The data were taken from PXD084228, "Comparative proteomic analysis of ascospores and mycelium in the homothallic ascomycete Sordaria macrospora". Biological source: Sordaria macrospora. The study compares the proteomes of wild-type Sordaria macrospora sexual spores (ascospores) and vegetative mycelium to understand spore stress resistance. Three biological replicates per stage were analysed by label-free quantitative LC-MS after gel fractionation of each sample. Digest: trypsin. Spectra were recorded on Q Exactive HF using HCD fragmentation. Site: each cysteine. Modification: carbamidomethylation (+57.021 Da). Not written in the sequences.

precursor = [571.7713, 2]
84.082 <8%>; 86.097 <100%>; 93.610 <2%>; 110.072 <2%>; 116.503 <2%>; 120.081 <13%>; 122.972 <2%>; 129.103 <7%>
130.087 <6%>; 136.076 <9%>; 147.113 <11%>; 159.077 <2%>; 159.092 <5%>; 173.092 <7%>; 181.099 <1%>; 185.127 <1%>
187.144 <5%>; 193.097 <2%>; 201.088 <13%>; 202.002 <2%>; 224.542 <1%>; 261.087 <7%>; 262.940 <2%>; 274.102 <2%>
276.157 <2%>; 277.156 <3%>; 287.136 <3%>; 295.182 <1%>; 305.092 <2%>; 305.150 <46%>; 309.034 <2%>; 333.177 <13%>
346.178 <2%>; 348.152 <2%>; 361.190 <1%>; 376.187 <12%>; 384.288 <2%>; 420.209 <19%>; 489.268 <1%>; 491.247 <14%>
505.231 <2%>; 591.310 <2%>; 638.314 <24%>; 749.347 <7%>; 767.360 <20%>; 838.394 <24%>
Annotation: imm K-NH3 = 84.082, imm L/I = 86.097, imm F = 120.081, y1-H2O = 129.103, y1-NH3 = 130.087, imm Y = 136.076, y1 = 147.113, int. AS = 159.077, int. AE-CO = 173.092, int. LA = 185.127, int. AE = 201.088, int. SGE = 274.102, y2 = 276.157, a2 = 277.156, b2-H2O = 287.136, b2 = 305.150, y3 = 333.177, b3 = 376.187, y4 = 420.209, y5 = 491.247, b4 = 505.231, y6 = 638.314, y7-H2O = 749.347, y7 = 767.360, y8 = 838.394
Rank 1: (+27.99)-YLAEFASGEK
Confidence in the match: 0.85
Molecular formula: C52H75N11O18 | Calculated mass: 1141.5292 Da | Precursor mass error: -1.0 ppm | Backbone bonds with an ion: 8 of 9 | Protein: 14-3-3 domain-containing protein (SMACR_04577, A0A8S9A2I6) | Protein's organism: Sordaria macrospora | Precursor neutral mass: 1141.528 Da | Stretches of unproven order: Y1-L2